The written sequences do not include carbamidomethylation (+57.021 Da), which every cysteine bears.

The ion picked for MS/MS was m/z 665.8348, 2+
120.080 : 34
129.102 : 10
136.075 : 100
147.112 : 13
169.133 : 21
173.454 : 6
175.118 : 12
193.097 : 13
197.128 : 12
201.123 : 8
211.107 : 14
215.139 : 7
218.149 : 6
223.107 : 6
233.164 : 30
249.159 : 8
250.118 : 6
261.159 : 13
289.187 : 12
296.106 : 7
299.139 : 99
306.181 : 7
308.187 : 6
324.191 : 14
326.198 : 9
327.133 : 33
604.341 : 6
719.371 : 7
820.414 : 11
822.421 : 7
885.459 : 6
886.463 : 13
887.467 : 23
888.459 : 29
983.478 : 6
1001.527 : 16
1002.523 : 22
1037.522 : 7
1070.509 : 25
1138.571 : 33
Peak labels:
136.075 Y immonium
120.080 F immonium
233.164 a2
1070.509 y9
261.159 b2
175.118 y1
820.414 y7
719.371 y6
983.478 y8
604.341 y5
Assignment: LFSYTDTQISR (prob. 0.99)
PTMs: none
Elemental formula: C59H91N15O20
Error: -1.1 ppm
Intensity explained: 34%
Bond coverage: 6 of 10
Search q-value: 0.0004
Protein match: Catalase HPII (katE, P21179)
Species: Escherichia coli
Measured neutral mass: 1329.655 Da
Order taken from the database: L1-F2, T7-S10

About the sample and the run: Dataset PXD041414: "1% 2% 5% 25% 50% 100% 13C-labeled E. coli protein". Source species: Escherichia coli. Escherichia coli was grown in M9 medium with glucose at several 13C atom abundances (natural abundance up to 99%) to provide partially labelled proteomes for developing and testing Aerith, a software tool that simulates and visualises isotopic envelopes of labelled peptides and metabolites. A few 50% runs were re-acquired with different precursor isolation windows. Experimental condition: material: cells; medium: M9 minimal medium with glucose; extract: TCA-acetone protein extract, FASP tryptic digest; treatment: 13C-glucose labelling; dose: 5% 13C atom abundance. For digestion, trypsin was used. These are HCD spectra acquired on Orbitrap Fusion.